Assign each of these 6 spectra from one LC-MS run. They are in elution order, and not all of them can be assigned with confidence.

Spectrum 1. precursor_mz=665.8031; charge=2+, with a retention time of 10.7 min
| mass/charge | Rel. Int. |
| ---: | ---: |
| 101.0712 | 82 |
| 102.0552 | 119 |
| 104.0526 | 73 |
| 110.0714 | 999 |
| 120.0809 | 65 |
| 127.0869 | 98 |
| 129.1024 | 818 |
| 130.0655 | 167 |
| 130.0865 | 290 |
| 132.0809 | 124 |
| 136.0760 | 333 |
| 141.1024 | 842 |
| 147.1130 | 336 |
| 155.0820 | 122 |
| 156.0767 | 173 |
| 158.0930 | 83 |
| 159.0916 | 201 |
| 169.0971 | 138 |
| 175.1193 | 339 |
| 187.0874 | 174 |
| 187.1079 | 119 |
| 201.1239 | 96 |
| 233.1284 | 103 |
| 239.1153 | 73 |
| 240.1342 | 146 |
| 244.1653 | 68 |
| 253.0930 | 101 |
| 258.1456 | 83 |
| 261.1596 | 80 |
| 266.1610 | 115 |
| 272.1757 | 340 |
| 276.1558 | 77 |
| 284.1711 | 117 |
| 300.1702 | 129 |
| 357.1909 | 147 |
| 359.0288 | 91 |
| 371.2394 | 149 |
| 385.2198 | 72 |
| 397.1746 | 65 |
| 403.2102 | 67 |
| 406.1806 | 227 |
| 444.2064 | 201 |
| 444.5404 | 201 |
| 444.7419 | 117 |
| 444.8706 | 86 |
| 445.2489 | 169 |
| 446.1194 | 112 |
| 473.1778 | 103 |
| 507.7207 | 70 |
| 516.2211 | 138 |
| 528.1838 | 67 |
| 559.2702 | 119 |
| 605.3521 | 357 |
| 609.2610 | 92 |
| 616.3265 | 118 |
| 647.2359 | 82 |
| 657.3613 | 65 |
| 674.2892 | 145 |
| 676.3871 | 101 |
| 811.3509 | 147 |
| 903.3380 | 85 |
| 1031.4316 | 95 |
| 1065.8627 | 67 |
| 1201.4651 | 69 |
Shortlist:
1. LWGYHDC[Propionamide]THK 0.90
Ion assignments:
110.07,immonium H
129.10,y1-18
130.09,y1-17
136.08,immonium Y
147.11,y1
159.09,immonium W
266.16,y2-18
272.18,a2
284.17,y2
300.17,b2
357.19,b3
385.22,y3
397.17,y6-18^2+
406.18,y6^2+
473.18,int. GYHD
516.22,y8^2+
528.18,int. HDC[Propionamide]T
559.27,y4
609.26,y9^2+
674.29,y5
811.35,y6
1031.43,y8

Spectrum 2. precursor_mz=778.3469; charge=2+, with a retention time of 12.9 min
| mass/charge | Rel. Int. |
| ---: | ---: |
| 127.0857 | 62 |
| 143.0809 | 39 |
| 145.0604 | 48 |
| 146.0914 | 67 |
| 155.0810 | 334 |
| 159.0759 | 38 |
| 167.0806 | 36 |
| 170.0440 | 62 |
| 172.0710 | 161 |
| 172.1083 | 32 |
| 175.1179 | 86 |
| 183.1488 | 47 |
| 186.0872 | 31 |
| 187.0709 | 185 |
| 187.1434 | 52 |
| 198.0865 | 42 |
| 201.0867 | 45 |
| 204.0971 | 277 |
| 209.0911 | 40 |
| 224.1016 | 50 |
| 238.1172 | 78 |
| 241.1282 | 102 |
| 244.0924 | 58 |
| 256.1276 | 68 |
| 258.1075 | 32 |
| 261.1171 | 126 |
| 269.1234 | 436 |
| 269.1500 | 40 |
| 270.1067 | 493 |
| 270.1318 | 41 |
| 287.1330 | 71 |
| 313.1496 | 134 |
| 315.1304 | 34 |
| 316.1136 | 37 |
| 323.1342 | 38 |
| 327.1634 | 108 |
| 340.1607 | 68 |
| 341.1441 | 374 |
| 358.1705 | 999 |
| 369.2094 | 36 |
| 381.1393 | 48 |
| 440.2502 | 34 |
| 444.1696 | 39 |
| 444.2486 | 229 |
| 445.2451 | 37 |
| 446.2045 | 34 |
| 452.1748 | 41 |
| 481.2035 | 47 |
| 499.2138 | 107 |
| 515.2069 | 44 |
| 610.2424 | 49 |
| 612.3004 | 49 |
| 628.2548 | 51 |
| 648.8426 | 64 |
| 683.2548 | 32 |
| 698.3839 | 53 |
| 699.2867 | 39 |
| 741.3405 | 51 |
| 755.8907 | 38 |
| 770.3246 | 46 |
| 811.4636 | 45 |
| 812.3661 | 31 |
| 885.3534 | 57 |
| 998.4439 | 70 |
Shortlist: unknown

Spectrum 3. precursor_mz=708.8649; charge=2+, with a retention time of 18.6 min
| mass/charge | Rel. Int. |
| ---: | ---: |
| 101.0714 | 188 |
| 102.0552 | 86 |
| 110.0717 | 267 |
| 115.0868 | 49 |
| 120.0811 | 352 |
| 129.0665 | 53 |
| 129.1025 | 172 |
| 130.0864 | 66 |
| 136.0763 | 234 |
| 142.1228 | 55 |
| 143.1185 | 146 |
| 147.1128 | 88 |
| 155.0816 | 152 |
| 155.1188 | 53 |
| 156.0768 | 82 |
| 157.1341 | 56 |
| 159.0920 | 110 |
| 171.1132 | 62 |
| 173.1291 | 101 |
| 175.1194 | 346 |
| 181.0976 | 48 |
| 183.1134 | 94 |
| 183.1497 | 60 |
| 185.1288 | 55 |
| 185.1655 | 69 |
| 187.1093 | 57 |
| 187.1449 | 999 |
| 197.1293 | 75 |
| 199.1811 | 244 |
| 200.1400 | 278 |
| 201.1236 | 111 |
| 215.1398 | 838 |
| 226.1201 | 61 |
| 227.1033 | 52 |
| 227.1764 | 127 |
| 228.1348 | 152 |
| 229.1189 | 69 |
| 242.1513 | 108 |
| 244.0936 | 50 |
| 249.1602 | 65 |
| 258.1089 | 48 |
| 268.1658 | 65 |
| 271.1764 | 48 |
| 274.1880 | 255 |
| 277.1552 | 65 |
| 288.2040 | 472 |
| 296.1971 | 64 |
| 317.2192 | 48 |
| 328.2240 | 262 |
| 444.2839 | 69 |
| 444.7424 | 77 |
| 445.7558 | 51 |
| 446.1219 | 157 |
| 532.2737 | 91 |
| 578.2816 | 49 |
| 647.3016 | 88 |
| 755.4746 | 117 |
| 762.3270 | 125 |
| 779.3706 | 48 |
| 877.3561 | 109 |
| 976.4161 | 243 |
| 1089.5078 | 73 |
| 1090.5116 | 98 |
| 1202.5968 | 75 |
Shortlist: unknown

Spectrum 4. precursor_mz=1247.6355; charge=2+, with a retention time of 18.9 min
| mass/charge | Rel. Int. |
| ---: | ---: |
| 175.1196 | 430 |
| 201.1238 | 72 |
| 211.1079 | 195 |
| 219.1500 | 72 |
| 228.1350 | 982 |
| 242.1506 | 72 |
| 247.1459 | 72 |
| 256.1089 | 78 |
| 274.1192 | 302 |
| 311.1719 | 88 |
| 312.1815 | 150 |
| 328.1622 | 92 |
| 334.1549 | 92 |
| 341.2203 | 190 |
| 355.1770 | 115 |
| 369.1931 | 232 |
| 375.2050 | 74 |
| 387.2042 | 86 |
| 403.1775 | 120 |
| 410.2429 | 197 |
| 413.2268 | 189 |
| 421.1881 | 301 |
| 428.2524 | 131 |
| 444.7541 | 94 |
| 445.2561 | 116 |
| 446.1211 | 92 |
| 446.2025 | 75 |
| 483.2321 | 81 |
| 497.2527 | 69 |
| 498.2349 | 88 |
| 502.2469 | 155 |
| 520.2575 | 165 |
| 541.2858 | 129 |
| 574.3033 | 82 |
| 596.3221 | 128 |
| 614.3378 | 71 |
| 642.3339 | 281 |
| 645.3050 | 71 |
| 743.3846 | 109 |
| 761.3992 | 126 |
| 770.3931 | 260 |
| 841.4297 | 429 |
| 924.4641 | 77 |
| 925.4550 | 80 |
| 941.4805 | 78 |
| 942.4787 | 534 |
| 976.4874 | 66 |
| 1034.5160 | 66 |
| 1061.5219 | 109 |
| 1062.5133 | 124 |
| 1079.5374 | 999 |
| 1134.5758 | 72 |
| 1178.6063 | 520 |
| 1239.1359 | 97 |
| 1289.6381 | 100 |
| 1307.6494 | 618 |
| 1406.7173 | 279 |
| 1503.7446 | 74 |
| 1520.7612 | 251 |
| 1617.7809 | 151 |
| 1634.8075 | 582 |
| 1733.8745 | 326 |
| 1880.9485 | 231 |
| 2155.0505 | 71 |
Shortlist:
1. VQISWFVNNVEVHTAQTQTHR 0.99
Ion assignments:
175.12,y1
201.12,int. IS
211.11,b2-17
219.15,int. FV-28
228.14,b2
242.15,int. QI
247.15,int. FV
256.11,int. SW-18
274.12,int. SW
312.18,y2
328.16,int. VNN
334.15,int. WF
341.22,b3
369.19,int. ISW-18
387.20,int. ISW
403.18,int. SWF-18
410.24,b4-18
413.23,y3
421.19,int. SWF
428.25,b4
520.26,int. SWFV
541.29,y4
596.32,b5-18
614.34,b5
642.33,y5
743.38,b6-18
761.40,b6
770.39,y6
841.43,y7
924.46,y8-18
925.46,y8-17
942.48,y8
1061.52,y9-18
1062.51,y9-17
1079.54,y9
1178.61,y10
1289.64,y11-18
1307.65,y11
1406.72,y12
1503.74,y13-17
1520.76,y13
1617.78,y14-17
1634.81,y14
1733.87,y15
1880.95,y16

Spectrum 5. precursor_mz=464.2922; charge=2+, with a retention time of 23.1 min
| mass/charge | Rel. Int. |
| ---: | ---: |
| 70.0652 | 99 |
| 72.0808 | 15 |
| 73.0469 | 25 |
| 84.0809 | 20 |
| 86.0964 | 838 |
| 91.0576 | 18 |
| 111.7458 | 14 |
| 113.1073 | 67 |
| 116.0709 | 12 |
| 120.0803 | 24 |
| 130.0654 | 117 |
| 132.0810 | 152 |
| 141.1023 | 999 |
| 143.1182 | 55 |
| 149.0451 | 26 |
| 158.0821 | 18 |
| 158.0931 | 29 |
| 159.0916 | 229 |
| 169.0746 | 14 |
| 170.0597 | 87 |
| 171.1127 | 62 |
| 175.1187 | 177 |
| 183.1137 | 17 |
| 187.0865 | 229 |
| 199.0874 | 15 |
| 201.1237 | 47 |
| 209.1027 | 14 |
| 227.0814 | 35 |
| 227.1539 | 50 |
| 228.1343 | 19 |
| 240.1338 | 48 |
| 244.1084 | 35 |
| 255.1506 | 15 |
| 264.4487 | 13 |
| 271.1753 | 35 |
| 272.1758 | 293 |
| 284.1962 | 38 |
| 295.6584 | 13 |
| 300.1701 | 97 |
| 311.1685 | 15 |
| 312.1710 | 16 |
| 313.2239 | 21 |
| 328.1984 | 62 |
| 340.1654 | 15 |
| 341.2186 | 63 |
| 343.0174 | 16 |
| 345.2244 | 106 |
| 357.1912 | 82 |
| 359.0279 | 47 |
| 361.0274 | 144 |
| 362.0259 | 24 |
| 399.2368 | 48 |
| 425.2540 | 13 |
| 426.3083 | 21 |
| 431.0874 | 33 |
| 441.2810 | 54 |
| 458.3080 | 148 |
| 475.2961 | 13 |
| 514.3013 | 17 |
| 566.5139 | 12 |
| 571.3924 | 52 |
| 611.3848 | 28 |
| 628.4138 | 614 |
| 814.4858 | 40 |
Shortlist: unknown

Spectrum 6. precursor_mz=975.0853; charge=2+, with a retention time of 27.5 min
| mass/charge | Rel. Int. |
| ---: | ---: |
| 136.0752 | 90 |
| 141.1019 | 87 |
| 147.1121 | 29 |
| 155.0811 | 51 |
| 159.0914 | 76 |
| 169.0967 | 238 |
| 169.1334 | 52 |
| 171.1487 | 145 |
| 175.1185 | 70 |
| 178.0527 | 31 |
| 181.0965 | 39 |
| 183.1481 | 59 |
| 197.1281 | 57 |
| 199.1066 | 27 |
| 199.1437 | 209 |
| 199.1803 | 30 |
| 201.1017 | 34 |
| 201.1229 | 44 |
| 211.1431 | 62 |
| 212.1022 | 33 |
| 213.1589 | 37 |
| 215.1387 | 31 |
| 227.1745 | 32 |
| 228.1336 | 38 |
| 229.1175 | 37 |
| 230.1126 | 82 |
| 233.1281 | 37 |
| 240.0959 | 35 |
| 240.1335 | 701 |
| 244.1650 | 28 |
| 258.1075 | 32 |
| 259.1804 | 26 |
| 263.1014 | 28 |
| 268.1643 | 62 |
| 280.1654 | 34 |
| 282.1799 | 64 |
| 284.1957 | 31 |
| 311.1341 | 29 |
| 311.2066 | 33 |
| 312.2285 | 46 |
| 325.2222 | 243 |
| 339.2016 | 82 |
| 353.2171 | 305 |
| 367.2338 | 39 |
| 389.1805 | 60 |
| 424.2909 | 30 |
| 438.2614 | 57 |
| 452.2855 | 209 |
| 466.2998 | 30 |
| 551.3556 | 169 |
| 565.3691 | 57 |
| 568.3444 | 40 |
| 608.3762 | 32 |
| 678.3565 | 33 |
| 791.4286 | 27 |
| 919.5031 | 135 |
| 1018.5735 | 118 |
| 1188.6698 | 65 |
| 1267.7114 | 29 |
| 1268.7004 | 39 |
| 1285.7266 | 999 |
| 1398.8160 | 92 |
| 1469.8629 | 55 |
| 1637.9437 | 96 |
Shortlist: no reliable match

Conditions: Digestion protease: trypsin. Recorded with HCD fragmentation (instrument: Q Exactive).